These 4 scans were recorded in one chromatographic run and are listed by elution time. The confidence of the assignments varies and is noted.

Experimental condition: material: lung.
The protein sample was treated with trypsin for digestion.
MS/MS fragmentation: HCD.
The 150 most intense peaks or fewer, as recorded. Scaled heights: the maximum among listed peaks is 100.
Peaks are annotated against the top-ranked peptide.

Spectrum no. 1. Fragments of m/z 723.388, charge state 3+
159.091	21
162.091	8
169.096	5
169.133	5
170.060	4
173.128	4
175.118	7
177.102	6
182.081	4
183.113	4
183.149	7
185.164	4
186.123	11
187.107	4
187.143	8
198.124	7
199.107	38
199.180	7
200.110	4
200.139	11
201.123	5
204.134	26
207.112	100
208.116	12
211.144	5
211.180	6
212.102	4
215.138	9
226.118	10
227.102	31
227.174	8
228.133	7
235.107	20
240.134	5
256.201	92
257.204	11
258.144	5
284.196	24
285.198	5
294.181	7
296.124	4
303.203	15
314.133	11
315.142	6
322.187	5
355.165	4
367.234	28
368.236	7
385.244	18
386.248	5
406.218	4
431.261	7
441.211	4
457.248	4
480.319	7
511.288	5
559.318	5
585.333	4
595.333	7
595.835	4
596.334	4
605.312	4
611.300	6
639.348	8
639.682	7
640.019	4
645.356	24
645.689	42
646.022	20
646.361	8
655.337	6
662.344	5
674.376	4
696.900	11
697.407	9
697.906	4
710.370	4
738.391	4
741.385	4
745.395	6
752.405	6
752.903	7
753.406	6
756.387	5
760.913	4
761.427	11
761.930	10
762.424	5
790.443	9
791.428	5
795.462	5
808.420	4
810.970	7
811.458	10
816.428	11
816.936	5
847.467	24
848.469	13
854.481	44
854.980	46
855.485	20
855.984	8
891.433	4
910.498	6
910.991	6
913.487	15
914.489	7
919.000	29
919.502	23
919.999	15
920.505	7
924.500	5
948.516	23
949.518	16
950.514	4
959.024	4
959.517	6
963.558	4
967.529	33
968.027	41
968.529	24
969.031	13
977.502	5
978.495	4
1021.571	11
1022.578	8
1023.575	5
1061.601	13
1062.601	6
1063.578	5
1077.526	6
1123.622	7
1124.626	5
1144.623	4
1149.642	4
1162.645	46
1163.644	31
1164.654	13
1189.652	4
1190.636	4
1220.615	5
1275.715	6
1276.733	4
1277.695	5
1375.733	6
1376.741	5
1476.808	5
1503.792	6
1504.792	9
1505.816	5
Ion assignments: 204.134 y2 +GK; 1061.601 y9; 1189.652 y10 +K; 595.333 y10^2; 1375.733 y12 +AD; 284.196 b3 +AVI; 431.261 b4 +F; 791.428 b7 +C(+57.02)LS; 977.502 b9 +AD; 186.123 y2-H2O; 187.107 y2-NH3; 756.387 y7-NH3; 745.395 b13-NH3^2; 256.201 a3; 257.204 a3 isotope; 285.198 b3 isotope; 595.835 y10^2 isotope; 596.334 y10^2 2nd isotope; 978.495 b9 isotope; 1062.601 y9 isotope; 1190.636 y10 isotope; 1376.741 y12 isotope
Proposed peptide: AVIFC(+57.02)LSADKKC(+57.02)IVVEEGK at M+2 (confidence 35%)

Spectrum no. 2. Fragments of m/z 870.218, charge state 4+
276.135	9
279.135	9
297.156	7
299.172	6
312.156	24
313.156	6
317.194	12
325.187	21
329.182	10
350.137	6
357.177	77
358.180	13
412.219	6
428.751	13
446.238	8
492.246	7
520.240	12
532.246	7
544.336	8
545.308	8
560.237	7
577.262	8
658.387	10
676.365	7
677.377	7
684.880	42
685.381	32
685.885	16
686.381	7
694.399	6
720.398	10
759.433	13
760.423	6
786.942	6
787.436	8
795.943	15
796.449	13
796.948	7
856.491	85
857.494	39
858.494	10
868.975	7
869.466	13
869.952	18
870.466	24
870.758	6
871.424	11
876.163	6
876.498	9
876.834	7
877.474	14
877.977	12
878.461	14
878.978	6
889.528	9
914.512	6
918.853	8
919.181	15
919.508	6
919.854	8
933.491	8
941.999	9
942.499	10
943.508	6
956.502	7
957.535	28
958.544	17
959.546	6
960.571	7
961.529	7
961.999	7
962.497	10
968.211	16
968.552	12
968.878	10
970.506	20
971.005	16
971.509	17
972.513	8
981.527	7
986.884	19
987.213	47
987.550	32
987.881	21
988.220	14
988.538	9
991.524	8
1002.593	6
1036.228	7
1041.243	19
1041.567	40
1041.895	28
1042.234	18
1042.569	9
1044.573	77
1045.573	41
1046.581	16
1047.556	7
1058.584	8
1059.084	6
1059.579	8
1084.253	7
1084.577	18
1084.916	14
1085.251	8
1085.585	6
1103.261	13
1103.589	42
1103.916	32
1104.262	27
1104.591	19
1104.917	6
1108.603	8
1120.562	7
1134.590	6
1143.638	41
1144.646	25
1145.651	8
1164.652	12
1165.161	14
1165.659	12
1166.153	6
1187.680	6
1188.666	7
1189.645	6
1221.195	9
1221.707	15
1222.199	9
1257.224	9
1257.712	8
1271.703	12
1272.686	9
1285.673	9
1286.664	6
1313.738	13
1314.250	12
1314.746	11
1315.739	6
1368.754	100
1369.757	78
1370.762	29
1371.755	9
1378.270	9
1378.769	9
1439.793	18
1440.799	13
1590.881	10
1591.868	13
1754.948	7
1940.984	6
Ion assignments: 317.194 y3 +AAR; 446.238 y4 +E; 545.308 y5 +V; 658.387 y6 +L; 759.433 y7 +T; 856.491 y8 +P; 428.751 y8^2; 957.535 y9 +T; 1044.573 y10 +S; 1143.638 y11 +V; 1271.703 y12 +Q; 1368.754 y13 +P; 684.880 y13^2; 1439.793 y14 +A; 720.398 y14^2; 1058.584 y19^2; 1164.652 y21^2 +LV; 1221.195 y22^2 +I; 1313.738 y24^2 +NA; 876.163 y24^3; 918.853 y25^3 +Q; 986.884 y27^3 +GF; 1041.243 y28^3 +Y; 1084.253 y29^3 +E; 1103.261 y30^3 +G; 357.177 b3 +(+57.02)-LGE; 520.240 b4 +Y; 577.262 b5 +G; 676.365 y13-NH3^2; 329.182 a3; 492.246 a4; 276.135 FQ internal; 297.156 APQ internal; 299.172 NAI internal; 325.187 PQV internal; 350.137 GEY internal; 412.219 PQVS internal; 358.180 b3 isotope; 685.381 y13^2 isotope; 685.885 y13^2 2nd isotope; 686.381 y13^2 3rd isotope; 760.423 y7 isotope; 857.494 y8 isotope; 858.494 y8 2nd isotope; 876.498 y24^3 isotope; 876.834 y24^3 2nd isotope; 919.181 y25^3 isotope; 919.508 y25^3 2nd isotope; 919.854 y25^3 3rd isotope; 958.544 y9 isotope; 959.546 y9 2nd isotope; 987.213 y27^3 isotope; 987.550 y27^3 2nd isotope; 987.881 y27^3 3rd isotope; 1041.567 y28^3 isotope; 1041.895 y28^3 2nd isotope; 1042.234 y28^3 3rd isotope; 1045.573 y10 isotope; 1046.581 y10 2nd isotope; 1059.084 y19^2 isotope; 1059.579 y19^2 2nd isotope; 1084.577 y29^3 isotope; 1084.916 y29^3 2nd isotope; 1085.251 y29^3 3rd isotope; 1103.589 y30^3 isotope; 1103.916 y30^3 2nd isotope; 1104.262 y30^3 3rd isotope; 1144.646 y11 isotope; 1145.651 y11 2nd isotope; 1165.161 y21^2 isotope; 1165.659 y21^2 2nd isotope; 1166.153 y21^2 3rd isotope; 1221.707 y22^2 isotope; 1222.199 y22^2 2nd isotope; 1272.686 y12 isotope; 1314.250 y24^2 isotope; 1314.746 y24^2 2nd isotope; 1369.757 y13 isotope; 1370.762 y13 2nd isotope; 1371.755 y13 3rd isotope; 1440.799 y14 isotope
Proposed peptide: (+57.02)-LGEYGFQNAILVRYTQKAPQVSTPTLVEAAR (confidence 75%)

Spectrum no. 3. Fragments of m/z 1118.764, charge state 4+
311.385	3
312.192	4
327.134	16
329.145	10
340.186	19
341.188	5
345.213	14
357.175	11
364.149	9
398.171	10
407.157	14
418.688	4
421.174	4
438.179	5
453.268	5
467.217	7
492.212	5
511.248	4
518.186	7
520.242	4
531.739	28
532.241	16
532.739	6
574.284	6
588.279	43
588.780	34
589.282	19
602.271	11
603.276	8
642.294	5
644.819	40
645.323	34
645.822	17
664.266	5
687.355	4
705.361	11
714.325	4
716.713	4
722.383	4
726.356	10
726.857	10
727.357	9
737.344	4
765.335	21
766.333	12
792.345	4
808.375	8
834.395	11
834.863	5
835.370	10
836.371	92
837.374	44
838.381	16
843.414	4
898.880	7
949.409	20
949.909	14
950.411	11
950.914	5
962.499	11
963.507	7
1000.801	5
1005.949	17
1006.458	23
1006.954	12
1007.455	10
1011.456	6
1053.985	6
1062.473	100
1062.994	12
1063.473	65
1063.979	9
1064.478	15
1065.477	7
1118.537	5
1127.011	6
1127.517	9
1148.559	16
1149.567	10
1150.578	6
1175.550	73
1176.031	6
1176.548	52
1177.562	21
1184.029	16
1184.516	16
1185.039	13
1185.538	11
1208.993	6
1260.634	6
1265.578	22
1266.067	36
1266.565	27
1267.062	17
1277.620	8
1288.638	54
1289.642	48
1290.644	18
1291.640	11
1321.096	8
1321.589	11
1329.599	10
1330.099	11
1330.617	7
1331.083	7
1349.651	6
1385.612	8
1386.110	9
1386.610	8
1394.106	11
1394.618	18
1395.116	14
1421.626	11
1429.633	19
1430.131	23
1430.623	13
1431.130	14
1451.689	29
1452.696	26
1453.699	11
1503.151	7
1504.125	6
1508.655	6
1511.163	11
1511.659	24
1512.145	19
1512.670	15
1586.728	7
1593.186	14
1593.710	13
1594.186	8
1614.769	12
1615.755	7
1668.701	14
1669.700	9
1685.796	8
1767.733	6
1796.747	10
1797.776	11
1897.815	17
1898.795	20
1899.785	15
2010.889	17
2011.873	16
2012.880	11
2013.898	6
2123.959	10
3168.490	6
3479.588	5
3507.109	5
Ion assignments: 345.213 y3 +TPK; 705.361 y6 +SC(+57.02)L; 834.395 y7 +E; 962.499 y8 +K; 1148.559 y10 +AD; 1277.620 y11 +E; 1508.655 y13 +C(+57.02)A; 1668.701 y14 +C(+57.02); 834.863 y14^2; 1796.747 y15 +Q; 898.880 y15^2; 1897.815 y16 +T; 949.409 y16^2; 2010.889 y17 +L; 1005.949 y17^2; 2123.959 y18 +I; 1127.011 y19^2 +E; 1184.029 y20^2 +N; 1265.578 y21^2 +Y; 1329.599 y22^2 +Q; 1394.106 y23^2 +E; 1429.633 y24^2 +A; 1511.163 y25^2 +Y; 602.271 b4; 765.335 b5 +Y; 836.371 b6 +A; 418.688 b6^2; 467.217 b7^2 +P; 1062.473 b8 +E; 531.739 b8^2; 1175.550 b9 +L; 588.279 b9^2; 1288.638 b10 +L; 644.819 b10^2; 1451.689 b11 +Y; 726.356 b11^2; 1614.769 b12 +Y; 1685.796 b13 +A; 843.414 b13^2; 687.355 y6-H2O; 1053.985 y18-NH3^2; 1321.096 y22-NH3^2; 1385.612 y23-NH3^2; 574.284 a4; 737.344 a5; 808.375 a6; 1260.634 a10; 312.192 LTP internal; 327.134 YY internal; 329.145 AEQ internal; 340.186 PEL internal; 357.175 NEI internal; 364.149 YAE internal; 398.171 YYA internal; 407.157 YNE internal; 421.174 EQY internal; 453.268 PELL internal; 492.212 YAEQ internal; 511.248 LYYA internal; 520.242 YNEI internal; 642.294 PYFYA internal; 341.188 PEL internal isotope; 532.241 b8^2 isotope; 532.739 b8^2 2nd isotope; 588.780 b9^2 isotope; 589.282 b9^2 2nd isotope; 603.276 b4 isotope; 645.323 b10^2 isotope; 645.822 b10^2 2nd isotope; 726.857 b11^2 isotope; 727.357 b11^2 2nd isotope; 766.333 b5 isotope; 835.370 y14^2 isotope; 837.374 b6 isotope; 838.381 b6 2nd isotope; 949.909 y16^2 isotope; 950.411 y16^2 2nd isotope; 950.914 y16^2 3rd isotope; 963.507 y8 isotope; 1006.458 y17^2 isotope; 1006.954 y17^2 2nd isotope; 1007.455 y17^2 3rd isotope; 1063.473 b8 isotope; 1064.478 b8 2nd isotope; 1065.477 b8 3rd isotope; 1127.517 y19^2 isotope; 1149.567 y10 isotope; 1150.578 y10 2nd isotope; 1176.548 b9 isotope; 1177.562 b9 2nd isotope; 1184.516 y20^2 isotope; 1266.067 y21^2 isotope; 1266.565 y21^2 2nd isotope; 1267.062 y21^2 3rd isotope; 1289.642 b10 isotope; 1290.644 b10 2nd isotope; 1291.640 b10 3rd isotope; 1321.589 y22-NH3^2 isotope; 1330.099 y22^2 isotope; 1330.617 y22^2 2nd isotope; 1386.110 y23-NH3^2 isotope; 1386.610 y23-NH3^2 2nd isotope; 1394.618 y23^2 isotope; 1395.116 y23^2 2nd isotope; 1430.131 y24^2 isotope; 1430.623 y24^2 2nd isotope; 1431.130 y24^2 3rd isotope; 1452.696 b11 isotope; 1453.699 b11 2nd isotope; 1511.659 y25^2 isotope; 1512.145 y25^2 2nd isotope; 1512.670 y25^2 3rd isotope; 1615.755 b12 isotope; 1669.700 y14 isotope; 1797.776 y15 isotope; 1898.795 y16 isotope; 1899.785 y16 2nd isotope; 2011.873 y17 isotope; 2012.880 y17 2nd isotope; 2013.898 y17 3rd isotope
Proposed peptide: H(+57.02)PYFYAPELLYYAEQYNEILTQC(+57.02)C(+57.02)AEADKESC(+57.02)LTPK (confidence 45%); (+57.02)-HPYFYAPELLYYAEQYNEILTQC(+57.02)C(+57.02)AEADKESC(+57.02)LTPK (confidence 15%)

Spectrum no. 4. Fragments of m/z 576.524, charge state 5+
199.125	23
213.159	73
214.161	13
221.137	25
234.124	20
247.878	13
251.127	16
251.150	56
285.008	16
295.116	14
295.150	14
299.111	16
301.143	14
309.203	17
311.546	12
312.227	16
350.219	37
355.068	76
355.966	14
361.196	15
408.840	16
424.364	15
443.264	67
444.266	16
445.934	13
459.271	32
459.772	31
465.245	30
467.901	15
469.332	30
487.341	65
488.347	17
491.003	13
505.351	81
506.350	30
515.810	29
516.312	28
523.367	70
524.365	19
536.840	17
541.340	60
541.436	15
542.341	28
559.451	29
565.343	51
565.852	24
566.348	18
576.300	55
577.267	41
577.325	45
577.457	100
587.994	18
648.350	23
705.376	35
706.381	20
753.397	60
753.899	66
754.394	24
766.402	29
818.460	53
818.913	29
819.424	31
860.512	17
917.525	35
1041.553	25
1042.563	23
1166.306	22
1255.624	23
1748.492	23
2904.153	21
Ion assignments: 648.350 y5; 705.376 y6 +G; 818.460 y7 +L; 917.525 y8 +V; 459.271 y8^2; 515.810 y9^2 +I; 565.343 y10^2 +V; 251.150 b2 +LH; 350.219 b3 +V; 465.245 b4 +D; 753.397 b13^2; 818.913 b14^2 +M; 312.227 VIV internal; 459.772 y8^2 isotope; 516.312 y9^2 isotope; 565.852 y10^2 isotope; 566.348 y10^2 2nd isotope; 706.381 y6 isotope; 753.899 b13^2 isotope; 754.394 b13^2 2nd isotope; 819.424 b14^2 isotope
Proposed peptide: LHVDPENFRLLGNMIVIVLGH(+57.02)HLGK (confidence 20%); LHVDPENFRLLGNMIVIVLGHH(+57.02)LGK (confidence 20%)